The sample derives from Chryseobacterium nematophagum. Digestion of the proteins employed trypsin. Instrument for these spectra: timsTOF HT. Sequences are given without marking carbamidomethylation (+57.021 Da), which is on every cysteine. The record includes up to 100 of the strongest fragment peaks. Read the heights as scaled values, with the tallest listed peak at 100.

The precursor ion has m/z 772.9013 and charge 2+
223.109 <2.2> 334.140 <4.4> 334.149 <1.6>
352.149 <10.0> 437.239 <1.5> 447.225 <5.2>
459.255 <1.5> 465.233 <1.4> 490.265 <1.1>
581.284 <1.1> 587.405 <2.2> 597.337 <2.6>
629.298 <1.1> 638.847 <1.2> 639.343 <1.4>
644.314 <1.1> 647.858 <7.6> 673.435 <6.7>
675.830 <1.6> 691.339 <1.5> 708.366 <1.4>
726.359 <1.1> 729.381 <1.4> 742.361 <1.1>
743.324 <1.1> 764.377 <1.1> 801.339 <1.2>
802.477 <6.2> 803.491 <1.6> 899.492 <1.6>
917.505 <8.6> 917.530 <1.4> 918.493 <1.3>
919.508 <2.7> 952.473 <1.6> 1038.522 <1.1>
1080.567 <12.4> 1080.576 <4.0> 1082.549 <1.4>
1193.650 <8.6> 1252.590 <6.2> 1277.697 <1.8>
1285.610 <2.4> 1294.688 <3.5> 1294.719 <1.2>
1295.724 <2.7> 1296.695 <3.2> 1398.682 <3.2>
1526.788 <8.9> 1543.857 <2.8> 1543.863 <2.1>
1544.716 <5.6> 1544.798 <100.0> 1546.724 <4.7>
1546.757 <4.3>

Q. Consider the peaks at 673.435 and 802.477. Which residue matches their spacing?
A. Gap 129.042: glutamate (E), residue mass 129.043.

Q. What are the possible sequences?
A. SYTIYDESGRLIK
Chance of being right: 99%

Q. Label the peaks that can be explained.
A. 223.109 a2+ | 334.140 b3-H2O+ | 352.149 b3+ | 437.239 a4+ | 447.225 b4-H2O+ | 459.255 y8++ | 465.233 b4+ | 597.337 y10++ | 638.847 y11-H2O++ | 639.343 y11-NH3++ | 647.858 y11++ | 673.435 y6+ | 691.339 b12-NH3++ | 729.381 y12++ | 743.324 b6+ | 764.377 p-NH3++ | 802.477 y7+ | 899.492 y8-H2O+ | 917.505 y8+ | 1080.567 y9+ | 1193.650 y10+ | 1285.610 b11+ | 1294.688 y11+ | 1398.682 b12+ | 1544.798 p+

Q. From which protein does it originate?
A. T9SS C-terminal target domain-containing protein (D1632_11810, A0A3M7L6U2), residues 669 to 681; the same sequence is also encoded elsewhere (other genes: 1).

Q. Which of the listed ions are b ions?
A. b3, b4, b6, b11 and b12.